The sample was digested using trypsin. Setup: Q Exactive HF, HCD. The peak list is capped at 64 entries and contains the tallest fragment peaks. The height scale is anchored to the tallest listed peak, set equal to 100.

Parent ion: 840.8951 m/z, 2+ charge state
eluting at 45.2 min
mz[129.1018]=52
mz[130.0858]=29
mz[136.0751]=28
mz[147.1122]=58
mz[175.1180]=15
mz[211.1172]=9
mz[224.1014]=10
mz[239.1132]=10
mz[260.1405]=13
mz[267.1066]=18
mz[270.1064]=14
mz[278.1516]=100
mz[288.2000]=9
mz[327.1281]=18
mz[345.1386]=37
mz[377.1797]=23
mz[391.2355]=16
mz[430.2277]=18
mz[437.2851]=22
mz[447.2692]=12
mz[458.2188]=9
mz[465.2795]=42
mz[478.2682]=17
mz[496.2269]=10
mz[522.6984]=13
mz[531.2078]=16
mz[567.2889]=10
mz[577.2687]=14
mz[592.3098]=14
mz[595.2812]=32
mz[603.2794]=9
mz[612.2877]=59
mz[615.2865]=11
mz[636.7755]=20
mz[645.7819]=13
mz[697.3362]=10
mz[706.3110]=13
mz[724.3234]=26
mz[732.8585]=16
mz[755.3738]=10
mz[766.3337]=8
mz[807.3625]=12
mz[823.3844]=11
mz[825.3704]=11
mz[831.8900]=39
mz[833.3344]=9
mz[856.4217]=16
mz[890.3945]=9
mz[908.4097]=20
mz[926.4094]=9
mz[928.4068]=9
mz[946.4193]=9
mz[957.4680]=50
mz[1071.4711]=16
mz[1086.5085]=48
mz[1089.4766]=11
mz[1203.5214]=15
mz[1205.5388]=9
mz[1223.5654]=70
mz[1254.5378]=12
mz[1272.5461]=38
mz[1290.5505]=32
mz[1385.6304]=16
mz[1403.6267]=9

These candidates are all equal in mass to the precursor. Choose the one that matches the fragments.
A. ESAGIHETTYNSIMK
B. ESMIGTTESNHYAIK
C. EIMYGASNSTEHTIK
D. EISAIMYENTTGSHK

The answer is ESAGIHETTYNSIMK, option A. Matches among the b and y ions: 24 for A, 2 for B, 1 for C and 1 for D.

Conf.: 99%
Peak labels: y1-H2O+ at 129.1018; y1-NH3+ at 130.0858; imm Y at 136.0751; y1+ at 147.1122; int HE-CO at 239.1132; y2-H2O+ at 260.1405; int HE at 267.1066; b3-H2O+ at 270.1064; y2+ at 278.1516; b4-H2O+ at 327.1281; b4+ at 345.1386; y3+ at 391.2355; a5+ at 430.2277; b5+ at 458.2188; y4+ at 478.2682; a6+ at 567.2889; b6-H2O+ at 577.2687; y5+ at 592.3098; b6+ at 595.2812; y10-H2O++ at 603.2794; y10++ at 612.2877; b12-H2O++ at 636.7755; b12++ at 645.7819; y12++ at 697.3362; b7-H2O+ at 706.3110; b7+ at 724.3234; y13++ at 732.8585; y6+ at 755.3738; b8-H2O+ at 807.3625; b8+ at 825.3704; p-H2O++ at 831.8900; y7+ at 856.4217; b9-H2O+ at 908.4097; b9+ at 926.4094; y8+ at 957.4680; b10-H2O+ at 1071.4711; y9+ at 1086.5085; b10+ at 1089.4766; b11+ at 1203.5214; y10+ at 1223.5654; b12-H2O+ at 1272.5461; b12+ at 1290.5505; b13-H2O+ at 1385.6304; b13+ at 1403.6267